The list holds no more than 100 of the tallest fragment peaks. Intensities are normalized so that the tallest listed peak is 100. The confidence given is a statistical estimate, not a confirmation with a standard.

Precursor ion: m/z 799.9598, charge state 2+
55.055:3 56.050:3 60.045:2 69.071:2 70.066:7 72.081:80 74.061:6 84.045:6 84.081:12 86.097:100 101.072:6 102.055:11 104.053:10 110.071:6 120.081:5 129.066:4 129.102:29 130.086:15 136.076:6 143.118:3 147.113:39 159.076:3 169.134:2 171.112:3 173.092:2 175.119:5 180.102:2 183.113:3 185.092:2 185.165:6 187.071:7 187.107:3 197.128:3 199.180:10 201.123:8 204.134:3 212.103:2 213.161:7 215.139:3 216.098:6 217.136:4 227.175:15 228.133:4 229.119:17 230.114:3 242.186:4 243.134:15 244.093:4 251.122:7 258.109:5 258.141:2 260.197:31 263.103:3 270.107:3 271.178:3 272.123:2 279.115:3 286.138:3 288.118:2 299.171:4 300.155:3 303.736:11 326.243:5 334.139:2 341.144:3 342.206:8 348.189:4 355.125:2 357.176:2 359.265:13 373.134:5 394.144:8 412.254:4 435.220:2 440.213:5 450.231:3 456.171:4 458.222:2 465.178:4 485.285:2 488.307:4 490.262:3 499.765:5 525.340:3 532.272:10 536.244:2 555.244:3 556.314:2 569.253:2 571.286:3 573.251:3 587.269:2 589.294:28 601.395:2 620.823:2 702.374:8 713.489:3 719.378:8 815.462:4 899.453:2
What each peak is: 147.113 y1, 260.197 y2, 359.265 y3, 488.307 y4, 601.395 y5, 216.098 b2, 485.285 b4, 899.453 b8, 450.231 b8^2, 499.765 b9^2, 556.314 b10^2, 620.823 b11^2, 129.102 y1-H2O, 130.086 y1-NH3, 242.186 y2-H2O, 60.045 a1, 159.076 int EG-CO, 185.165 int VL-CO, 187.071 int EG, 213.161 int VL, 215.139 int LE-CO, 243.134 int LE, 286.138 int EGV, 72.081 imm V, 84.045 imm E-H2O, 84.081 imm K-NH3, 86.097 imm L/I, 101.072 imm Q, 102.055 imm E
Possible sequences: {"SQLREEGVVLEVIK": "99%"}
PTMs: none; Molecular formula: C70H123N19O23; Calculated monoisotopic mass: 1597.9039 Da; Intensity explained: 55%; Bonds covered: 8 of 13; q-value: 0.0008
Further peaks fit a co-eluting peptide: IDAGETVVLIGPSGSGK (2+, m/z 800.43): 204.134 y2, 229.119 b2, 300.155 b3, 348.189 y4, 357.176 b4, 435.220 y5, 532.272 y6, 587.269 b6, 589.294 y7, 702.374 y8, 815.462 y9

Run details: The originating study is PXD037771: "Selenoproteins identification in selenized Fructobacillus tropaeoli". Species of origin: Fructobacillus tropaeoli. Recorded for this sample: strain: CRL 2034; material: cell-free extract; medium: MRSf; time: 24 h growth; extract: size-exclusion chromatography selenium peak fraction, trypsin digest. Enzyme: trypsin. Which instrument and fragmentation? Q Exactive HF and HCD.